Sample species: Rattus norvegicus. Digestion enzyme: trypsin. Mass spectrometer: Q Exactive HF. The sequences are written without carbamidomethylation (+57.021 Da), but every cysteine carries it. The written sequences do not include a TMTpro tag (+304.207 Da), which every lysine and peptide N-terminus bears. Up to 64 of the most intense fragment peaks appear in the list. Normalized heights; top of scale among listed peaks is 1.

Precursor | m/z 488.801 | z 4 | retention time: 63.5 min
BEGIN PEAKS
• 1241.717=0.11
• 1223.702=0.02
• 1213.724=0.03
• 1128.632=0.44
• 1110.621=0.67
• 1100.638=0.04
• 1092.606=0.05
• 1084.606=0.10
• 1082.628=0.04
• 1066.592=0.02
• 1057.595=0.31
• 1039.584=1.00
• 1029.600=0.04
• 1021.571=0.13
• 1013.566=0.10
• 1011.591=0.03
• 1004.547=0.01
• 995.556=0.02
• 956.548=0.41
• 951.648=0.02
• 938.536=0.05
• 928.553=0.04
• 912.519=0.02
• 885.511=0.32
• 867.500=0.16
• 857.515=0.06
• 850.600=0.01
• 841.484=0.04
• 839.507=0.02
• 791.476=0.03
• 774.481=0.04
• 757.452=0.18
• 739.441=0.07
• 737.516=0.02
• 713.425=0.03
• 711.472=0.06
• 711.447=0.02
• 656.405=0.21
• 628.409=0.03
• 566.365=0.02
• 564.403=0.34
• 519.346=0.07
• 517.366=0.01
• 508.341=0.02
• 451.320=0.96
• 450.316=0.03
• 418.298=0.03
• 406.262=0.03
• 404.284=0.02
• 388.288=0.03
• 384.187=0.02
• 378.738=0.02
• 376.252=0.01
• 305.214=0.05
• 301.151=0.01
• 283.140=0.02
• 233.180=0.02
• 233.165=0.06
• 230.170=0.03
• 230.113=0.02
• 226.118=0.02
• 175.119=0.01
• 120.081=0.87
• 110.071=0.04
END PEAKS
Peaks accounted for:
ion	m/z
y1	451.320
y2	564.403
y3	711.472
b1	406.262
b2	519.346
b3	656.405
b4	757.452
b5	885.511
b6	956.548
b7	1057.595
b8	1128.632
b9	1241.717
b4-H2O	739.441
b5-H2O	867.500
b6-H2O	938.536
b7-H2O	1039.584
b8-H2O	1110.621
b9-H2O	1223.702
a3	628.409
a5	857.515
a6	928.553
a7	1029.600
a8	1100.638
a9	1213.724
TQ internal	230.113
TQA-H2O internal	283.140
TQA internal	301.151
H immonium	110.071
F immonium	120.081
intact tag	305.214
Potential peptides:
#1 TLHTQATALFIK (99%)
Mods: only the fixed ones; Monoisotopic mass: 1951.1752 Da; Bonds covered: 11 of 11; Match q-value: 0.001; From protein: Acyl-coenzyme A thioesterase THEM4 (Them4, Q566R0); Protein positions: 211-222; Precursor neutral mass: 1951.175 Da; Order taken from the database: none